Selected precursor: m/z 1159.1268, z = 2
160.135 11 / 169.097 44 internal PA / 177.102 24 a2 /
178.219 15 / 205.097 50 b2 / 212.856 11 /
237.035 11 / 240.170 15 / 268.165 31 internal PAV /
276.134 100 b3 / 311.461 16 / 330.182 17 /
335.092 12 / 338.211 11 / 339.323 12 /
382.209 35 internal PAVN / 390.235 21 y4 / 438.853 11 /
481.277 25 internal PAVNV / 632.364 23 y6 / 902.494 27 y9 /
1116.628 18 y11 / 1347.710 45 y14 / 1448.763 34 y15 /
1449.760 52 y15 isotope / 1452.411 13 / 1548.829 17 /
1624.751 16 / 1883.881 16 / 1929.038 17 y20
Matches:
#1 GFALPAVNVTGSSTINGVLETAAK [fairly confident, 90%]
PTMs: none | Formula: C102H169N27O34 | Theoretical neutral mass: 2316.2325 Da | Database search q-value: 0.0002

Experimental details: This one is from Flavobacterium johnsoniae UW101. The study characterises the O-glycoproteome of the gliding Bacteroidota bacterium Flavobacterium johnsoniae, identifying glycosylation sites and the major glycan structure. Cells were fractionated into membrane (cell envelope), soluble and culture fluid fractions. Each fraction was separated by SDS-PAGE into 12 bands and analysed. Sample details: strain: UW101; extract: SDS-PAGE gel bands, trypsin digest. The digestion used trypsin. MS/MS acquired on Orbitrap Fusion Lumos.